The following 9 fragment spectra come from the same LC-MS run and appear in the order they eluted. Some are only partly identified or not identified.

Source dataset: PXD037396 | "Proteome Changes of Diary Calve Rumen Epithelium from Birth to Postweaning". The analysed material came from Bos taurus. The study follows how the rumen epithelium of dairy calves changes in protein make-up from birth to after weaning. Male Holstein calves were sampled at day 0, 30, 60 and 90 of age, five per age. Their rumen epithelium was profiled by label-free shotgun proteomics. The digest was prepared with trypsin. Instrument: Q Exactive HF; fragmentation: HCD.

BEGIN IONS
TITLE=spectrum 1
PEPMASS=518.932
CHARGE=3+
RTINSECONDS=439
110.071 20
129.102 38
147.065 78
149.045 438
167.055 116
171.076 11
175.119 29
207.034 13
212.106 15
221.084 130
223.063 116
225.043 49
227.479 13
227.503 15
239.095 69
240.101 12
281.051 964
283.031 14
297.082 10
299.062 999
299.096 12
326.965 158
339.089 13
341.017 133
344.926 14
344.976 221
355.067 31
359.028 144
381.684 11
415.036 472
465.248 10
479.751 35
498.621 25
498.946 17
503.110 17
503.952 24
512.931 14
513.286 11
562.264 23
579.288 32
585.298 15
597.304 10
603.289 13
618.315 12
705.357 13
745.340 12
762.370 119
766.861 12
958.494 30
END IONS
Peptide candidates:
1. EQKPNPVGSGKEER (90%)
Explained intensity: 7% | Organism: Bos taurus
Annotated peaks:
| m/z | ion |
|---|---|
| 762.370 | y7+ |
| 479.751 | y9++ |
| 579.288 | b5-H2O+ |
| 958.494 | y9+ |
| 175.119 | y1+ |
| 585.298 | y11++ |
| 512.931 | prec-H2O+++ |
| 705.357 | y6+ |
| 240.101 | b2-H2O+ |
| 618.315 | y5+ |
| 745.340 | y7-NH3+ |
| 381.684 | y7++ |
| 465.248 | b4-H2O+ |
| 597.304 | b5+ |

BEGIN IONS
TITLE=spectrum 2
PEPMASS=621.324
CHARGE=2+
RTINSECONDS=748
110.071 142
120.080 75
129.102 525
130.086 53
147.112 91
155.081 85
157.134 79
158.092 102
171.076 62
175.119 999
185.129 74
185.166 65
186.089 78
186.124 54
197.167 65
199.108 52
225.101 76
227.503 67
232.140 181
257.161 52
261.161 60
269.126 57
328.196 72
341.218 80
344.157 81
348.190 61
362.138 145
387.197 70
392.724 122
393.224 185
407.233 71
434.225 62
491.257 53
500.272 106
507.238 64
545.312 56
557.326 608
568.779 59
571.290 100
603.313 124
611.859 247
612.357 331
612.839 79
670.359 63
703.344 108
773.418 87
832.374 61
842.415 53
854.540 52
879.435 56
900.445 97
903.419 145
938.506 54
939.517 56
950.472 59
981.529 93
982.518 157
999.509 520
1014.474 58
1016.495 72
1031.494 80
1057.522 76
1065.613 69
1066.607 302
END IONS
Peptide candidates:
1. IANC[+57.0215]IVHSAEK (80%)
2. GGKPEEVVVDGR (5%)
3. another sequence or form (15%)
More than one peptide fits the precursor and some of the fragments.
Annotated peaks under the best match:
| m/z | ion |
|---|---|
| 129.102 | y1-H2O+ |
| 110.071 | Imm-H |
| 571.290 | y5+ |
| 147.112 | y1+ |
| 157.134 | a2+ |
| 1057.522 | y9+ |
| 185.129 | b2+ |
| 670.359 | y6+ |
| 434.225 | y4+ |
| 130.086 | y1-NH3+ |

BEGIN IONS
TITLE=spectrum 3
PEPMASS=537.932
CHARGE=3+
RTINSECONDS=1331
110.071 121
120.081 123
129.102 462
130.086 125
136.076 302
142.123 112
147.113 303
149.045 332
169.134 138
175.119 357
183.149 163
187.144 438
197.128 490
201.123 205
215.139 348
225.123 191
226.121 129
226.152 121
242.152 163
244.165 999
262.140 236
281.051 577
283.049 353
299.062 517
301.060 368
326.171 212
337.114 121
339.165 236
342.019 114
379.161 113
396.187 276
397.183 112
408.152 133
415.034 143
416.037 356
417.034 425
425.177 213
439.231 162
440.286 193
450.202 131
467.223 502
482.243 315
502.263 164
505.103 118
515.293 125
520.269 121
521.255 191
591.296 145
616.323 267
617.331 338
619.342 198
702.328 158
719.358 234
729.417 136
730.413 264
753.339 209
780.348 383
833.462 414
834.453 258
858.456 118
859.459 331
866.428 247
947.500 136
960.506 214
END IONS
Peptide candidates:
1. KTGSQYDIQDTIDK (90%)
Explained intensity: 16% | Organism: Bos taurus
Annotated peaks:
| m/z | ion |
|---|---|
| 129.102 | y1-H2O+ |
| 780.348 | b7+ |
| 147.113 | y1+ |
| 136.076 | Imm-Y |
| 262.140 | y2+ |
| 719.358 | y6+ |
| 502.263 | b5+ |
| 702.328 | y6-NH3+ |
| 591.296 | y5+ |
| 130.086 | y1-NH3+ |

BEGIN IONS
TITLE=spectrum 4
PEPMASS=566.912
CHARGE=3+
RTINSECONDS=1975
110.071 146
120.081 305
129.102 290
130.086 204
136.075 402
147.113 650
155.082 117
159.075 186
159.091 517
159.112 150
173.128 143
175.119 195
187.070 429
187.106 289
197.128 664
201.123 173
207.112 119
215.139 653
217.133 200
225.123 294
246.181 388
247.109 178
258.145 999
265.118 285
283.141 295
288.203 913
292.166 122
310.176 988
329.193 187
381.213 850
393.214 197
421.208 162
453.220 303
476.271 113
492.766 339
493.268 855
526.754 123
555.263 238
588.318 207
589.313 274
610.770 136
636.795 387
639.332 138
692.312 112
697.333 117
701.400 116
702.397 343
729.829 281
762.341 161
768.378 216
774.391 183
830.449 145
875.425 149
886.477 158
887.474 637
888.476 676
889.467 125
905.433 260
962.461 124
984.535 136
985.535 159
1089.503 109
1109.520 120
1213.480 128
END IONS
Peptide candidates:
1. EYWMDAEGEMKPGR (90%)
Explained intensity: 12% | Organism: Bos taurus
Annotated peaks:
| m/z | ion |
|---|---|
| 159.091 | Imm-W |
| 136.075 | Imm-Y |
| 265.118 | a2+ |
| 588.318 | y5+ |
| 175.119 | y1+ |
| 329.193 | y3+ |
| 774.391 | y7+ |
| 610.770 | y11++ |
| 1089.503 | y10+ |
Likely also present: ELGEYGFHEYTEVK (3+), giving y1+ 147.113, y2+ 246.181, y4+ 476.271, y5+ 639.332, y6+ 768.378, y7+ 905.433, y9+ 1109.520

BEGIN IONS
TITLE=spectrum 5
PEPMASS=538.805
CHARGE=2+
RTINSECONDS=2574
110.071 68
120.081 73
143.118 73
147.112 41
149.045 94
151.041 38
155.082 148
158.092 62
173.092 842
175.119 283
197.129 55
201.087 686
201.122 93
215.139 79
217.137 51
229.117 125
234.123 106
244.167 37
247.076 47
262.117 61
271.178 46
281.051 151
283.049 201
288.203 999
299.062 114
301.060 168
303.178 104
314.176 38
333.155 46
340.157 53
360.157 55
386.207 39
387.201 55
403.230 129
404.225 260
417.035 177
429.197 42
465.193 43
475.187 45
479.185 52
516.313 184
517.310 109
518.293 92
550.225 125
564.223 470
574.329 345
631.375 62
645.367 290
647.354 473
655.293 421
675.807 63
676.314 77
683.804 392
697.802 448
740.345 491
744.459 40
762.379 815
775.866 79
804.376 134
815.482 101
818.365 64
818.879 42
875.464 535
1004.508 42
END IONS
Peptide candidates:
1. NFALLGVGTGK (90%)
Explained intensity: 4% | Organism: Bos taurus
Annotated peaks:
| m/z | ion |
|---|---|
| 234.123 | a2+ |
| 518.293 | y6+ |
| 120.081 | Imm-F |
| 631.375 | y7+ |
| 262.117 | b2+ |
| 333.155 | b3+ |
| 147.112 | y1+ |
| 744.459 | y8+ |
Likely also present: AEIDMLDIR (2+), giving y1+ 175.119, b2+ 201.087, y2+ 288.203, y3+ 403.230, b4+ 429.197, y4+ 516.313, y5+ 647.354, y6+ 762.379, y7+ 875.464, y8+ 1004.508

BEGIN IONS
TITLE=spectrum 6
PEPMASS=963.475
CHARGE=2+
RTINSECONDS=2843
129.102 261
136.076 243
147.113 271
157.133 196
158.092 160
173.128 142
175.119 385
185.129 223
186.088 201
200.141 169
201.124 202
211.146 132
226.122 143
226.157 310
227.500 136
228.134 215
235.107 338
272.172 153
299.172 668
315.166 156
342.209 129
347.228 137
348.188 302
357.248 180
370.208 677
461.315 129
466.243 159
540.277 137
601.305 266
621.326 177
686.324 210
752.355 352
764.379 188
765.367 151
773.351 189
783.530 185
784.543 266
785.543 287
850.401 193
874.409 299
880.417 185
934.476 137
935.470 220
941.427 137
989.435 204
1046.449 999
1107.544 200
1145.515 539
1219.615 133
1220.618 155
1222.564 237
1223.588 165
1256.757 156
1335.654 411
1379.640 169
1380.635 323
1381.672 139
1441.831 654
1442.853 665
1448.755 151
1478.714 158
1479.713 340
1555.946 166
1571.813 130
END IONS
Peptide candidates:
1. VTNYILDNLQPDTTYR (90%)
Explained intensity: 17% | Organism: Bos taurus
Annotated peaks:
| m/z | ion |
|---|---|
| 1335.654 | y11+ |
| 175.119 | y1+ |
| 752.355 | y6+ |
| 136.076 | Imm-Y |
| 1222.564 | y10+ |
| 201.124 | b2+ |
| 1107.544 | y9+ |
| 880.417 | y7+ |
| 158.092 | y1-NH3+ |
| 315.166 | b3+ |
| 173.128 | a2+ |
| 540.277 | y4+ |

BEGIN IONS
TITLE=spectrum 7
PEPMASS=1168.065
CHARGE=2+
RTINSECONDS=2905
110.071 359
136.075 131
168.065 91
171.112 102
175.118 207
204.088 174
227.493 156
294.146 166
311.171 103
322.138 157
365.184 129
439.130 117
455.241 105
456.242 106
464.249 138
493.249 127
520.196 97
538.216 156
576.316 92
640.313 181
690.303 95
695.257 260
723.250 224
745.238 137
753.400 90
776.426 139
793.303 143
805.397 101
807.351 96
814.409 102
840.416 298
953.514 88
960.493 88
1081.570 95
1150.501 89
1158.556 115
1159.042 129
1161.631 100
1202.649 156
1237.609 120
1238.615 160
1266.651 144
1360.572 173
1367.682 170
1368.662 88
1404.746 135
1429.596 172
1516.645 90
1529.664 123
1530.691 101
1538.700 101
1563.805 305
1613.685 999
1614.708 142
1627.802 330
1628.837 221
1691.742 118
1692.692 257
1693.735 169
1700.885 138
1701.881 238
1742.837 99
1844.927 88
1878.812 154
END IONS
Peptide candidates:
1. AVTGYTDPYTGQQISLFQAM[+15.9949]K (99%)
Explained intensity: 34% | Organism: Bos taurus
Annotated peaks:
| m/z | ion |
|---|---|
| 1627.802 | y14+ |
| 1563.805 | y14-CH4SO+ |
| 840.416 | y7+ |
| 640.313 | y5+ |
| 1367.682 | y12+ |
| 294.146 | y2+ |
| 322.138 | int TGY |
| 1202.649 | y11-CH4SO+ |
| 1266.651 | y11+ |
| 776.426 | y7-CH4SO+ |
| 136.075 | Imm-Y |
| 365.184 | y3+ |
| 1159.042 | prec-H2O++ |
| 493.249 | y4+ |
| 311.171 | b4-H2O+ |
| 171.112 | b2+ |
| 814.409 | y14++ |
| 805.397 | y14-H2O++ |
| 1742.837 | y15+ |
| 690.303 | b7-H2O+ |
| 1081.570 | y9+ |
| 576.316 | y5-CH4SO+ |
| 753.400 | y6+ |
| 953.514 | y8+ |

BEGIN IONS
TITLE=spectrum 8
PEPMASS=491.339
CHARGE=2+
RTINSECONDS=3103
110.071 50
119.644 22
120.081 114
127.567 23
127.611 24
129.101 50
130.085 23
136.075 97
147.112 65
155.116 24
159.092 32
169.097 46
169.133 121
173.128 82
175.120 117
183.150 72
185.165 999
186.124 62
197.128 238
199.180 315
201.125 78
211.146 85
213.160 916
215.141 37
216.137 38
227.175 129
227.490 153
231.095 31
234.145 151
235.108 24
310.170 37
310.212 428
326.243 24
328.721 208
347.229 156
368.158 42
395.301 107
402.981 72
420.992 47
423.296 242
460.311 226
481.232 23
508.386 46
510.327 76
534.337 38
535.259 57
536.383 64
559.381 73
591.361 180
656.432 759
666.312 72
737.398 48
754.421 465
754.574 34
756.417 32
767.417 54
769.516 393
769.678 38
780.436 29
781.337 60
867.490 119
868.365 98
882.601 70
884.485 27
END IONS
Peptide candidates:
1. VLLPVLLSK (99%)
Explained intensity: 71% | Organism: Bos taurus
Annotated peaks:
| m/z | ion |
|---|---|
| 185.165 | a2+ |
| 213.160 | b2+ |
| 656.432 | y6+ |
| 310.212 | int LPV |
| 769.516 | y7+ |
| 199.180 | int LL-CO |
| 423.296 | b4+ |
| 197.128 | int PV |
| 460.311 | y4+ |
| 328.721 | y6++ |
| 347.229 | y3+ |
| 234.145 | y2+ |
| 227.175 | int LL |
| 169.133 | int PV-CO |
| 395.301 | a4+ |
| 211.146 | int LP |
| 173.128 | int LS-CO |
| 201.125 | int LS |
| 510.327 | int PVLLS |
| 559.381 | y5+ |
| 183.150 | int LP-CO |
| 882.601 | y8+ |
| 147.112 | y1+ |
| 129.101 | y1-H2O+ |
| 216.137 | y2-H2O+ |
| 326.243 | b3+ |
| 130.085 | y1-NH3+ |

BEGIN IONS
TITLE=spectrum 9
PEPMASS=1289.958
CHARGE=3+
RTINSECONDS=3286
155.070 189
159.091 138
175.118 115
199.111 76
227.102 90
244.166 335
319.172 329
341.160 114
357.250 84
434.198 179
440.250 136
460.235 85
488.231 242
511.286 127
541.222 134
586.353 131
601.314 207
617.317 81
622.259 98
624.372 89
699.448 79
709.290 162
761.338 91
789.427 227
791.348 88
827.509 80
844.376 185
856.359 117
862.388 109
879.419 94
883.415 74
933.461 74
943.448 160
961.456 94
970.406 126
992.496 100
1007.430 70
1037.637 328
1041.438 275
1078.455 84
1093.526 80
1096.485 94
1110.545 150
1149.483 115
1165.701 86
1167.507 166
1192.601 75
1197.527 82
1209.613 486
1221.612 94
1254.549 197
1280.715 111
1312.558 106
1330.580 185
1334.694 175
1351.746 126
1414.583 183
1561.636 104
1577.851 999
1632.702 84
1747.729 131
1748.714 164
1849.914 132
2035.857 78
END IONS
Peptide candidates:
1. DTGLTSSFESAAYPGWFLC[+57.0215]TVPEADQPLQITQLPK (90%)
Explained intensity: 48%
Annotated peaks:
| m/z | ion |
|---|---|
| 1577.851 | y14+ |
| 244.166 | y2+ |
| 1037.637 | y9+ |
| 488.231 | b5+ |
| 789.427 | y14++ |
| 601.314 | int PGWFL |
| 1330.580 | b13+ |
| 1167.507 | b12+ |
| 159.091 | Imm-W |
| 440.250 | int TQLP |
| 541.222 | int PEADQ |
| 586.353 | y5+ |
| 1351.746 | y12+ |
| 1149.483 | b12-H2O+ |
| 341.160 | int PGW |
| 1280.715 | y11+ |
| 1312.558 | b13-H2O+ |
| 1096.485 | b11+ |
| 761.338 | int PGWFLC[+57.0215] |
| 227.102 | int PE |
| 791.348 | b8-H2O+ |
| 1165.701 | y10+ |
| 1078.455 | b11-H2O+ |
| 357.250 | y3+ |
| 827.509 | y7+ |
| 699.448 | y6+ |
| 1192.601 | y20++ |
| 1007.430 | b10-H2O+ |